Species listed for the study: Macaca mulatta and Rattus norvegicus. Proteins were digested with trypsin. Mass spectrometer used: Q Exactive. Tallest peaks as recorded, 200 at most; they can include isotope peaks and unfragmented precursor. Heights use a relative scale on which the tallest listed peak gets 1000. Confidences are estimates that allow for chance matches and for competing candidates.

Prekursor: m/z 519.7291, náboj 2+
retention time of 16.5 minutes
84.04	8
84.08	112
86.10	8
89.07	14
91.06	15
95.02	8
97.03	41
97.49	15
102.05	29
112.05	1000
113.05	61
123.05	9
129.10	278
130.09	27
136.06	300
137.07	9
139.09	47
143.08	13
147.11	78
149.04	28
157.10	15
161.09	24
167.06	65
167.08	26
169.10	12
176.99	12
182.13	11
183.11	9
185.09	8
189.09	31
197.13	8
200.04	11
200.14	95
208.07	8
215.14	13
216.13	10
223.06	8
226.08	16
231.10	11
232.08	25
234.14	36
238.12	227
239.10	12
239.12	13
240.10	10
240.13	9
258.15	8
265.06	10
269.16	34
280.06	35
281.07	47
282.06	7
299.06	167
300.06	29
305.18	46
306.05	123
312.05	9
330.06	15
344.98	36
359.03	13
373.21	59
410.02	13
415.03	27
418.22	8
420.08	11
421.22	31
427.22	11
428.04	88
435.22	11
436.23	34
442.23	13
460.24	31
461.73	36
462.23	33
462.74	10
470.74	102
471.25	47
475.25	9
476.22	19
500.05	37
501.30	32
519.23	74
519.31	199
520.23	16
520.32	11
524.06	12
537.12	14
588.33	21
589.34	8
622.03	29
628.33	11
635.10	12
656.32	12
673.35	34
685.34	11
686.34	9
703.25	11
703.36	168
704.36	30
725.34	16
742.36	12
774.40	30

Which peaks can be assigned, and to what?
y1 147.11 | y3 373.21 | y4 460.24 | y6 703.36 | y7 774.40 | y8^2 436.23 | b2 265.06 | y1-H2O 129.10 | y1-NH3 130.09 | y2-H2O 258.15 | y4-H2O 442.23 | y8-H2O^2 427.22 | b2-H3PO4 167.08 | b3-H3PO4 238.12 | precursor-H3PO4^2 470.74 | immonium E-H2O 84.04 | immonium K-NH3 84.08 | immonium E 102.05 | b3-H3PO4 M+1 239.12 | precursor-H3PO4^2 M+1 471.25 | y6 M+1 704.36

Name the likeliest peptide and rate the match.
S[+79.9663]PADKSPEK
Chance of being right: 0.99

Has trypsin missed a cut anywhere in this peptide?
Cleavage was missed after K5, for a total of 1.

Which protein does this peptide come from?
Neurofilament heavy polypeptide (NEFH, A0A5F7ZGF5, Macaca mulatta), residues 773 to 781 (not unique: other genes encoding it, 1).

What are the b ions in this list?
b2.

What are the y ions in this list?
y1, y3, y4, y6, y7 and y8.